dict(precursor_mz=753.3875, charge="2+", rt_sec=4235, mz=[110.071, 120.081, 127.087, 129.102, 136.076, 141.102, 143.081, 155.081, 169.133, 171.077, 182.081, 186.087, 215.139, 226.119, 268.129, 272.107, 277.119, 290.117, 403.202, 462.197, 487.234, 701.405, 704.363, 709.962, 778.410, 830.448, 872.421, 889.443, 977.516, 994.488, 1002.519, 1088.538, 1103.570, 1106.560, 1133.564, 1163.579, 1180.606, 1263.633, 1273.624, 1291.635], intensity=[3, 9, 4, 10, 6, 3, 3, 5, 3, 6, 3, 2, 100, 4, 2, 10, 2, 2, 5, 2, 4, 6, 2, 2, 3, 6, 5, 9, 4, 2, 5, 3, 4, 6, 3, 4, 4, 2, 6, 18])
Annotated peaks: 215.139 y2 +PV, 1103.570 y10, 290.117 b3 +GTM, 403.202 b4 +L, 701.405 b7 +GKI, 830.448 b8 +E, 977.516 b9 +F, 1106.560 b10 +E, 1163.579 b11 +G, 1291.635 b12 +Q, 272.107 b3-H2O, 1088.538 b10-H2O, 1273.624 b12-H2O, 186.087 int GQ, 226.119 int QP, 277.119 int EF, 462.197 int FEGQ, 120.081 immonium F
Proposed sequence: GTMLGKIEFEGQPV
Confidence: very strong
Precursor error: +0.6 ppm; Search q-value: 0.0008; Protein match: Carbamoyl-phosphate synthase [ammonia], mitochondrial (CPS1, P31327); Species: Homo sapiens; Observed mass: 1504.760 Da

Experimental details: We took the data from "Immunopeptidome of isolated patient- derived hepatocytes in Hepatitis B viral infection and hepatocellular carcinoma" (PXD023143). The sample was prepared from Homo sapiens. Conditions of this sample: extract: HLA-I bound peptides (immunoprecipitation). The spectra come from peptides that were not subjected to protease digestion. Fragmentation by HCD; spectra measured on Orbitrap Fusion Lumos.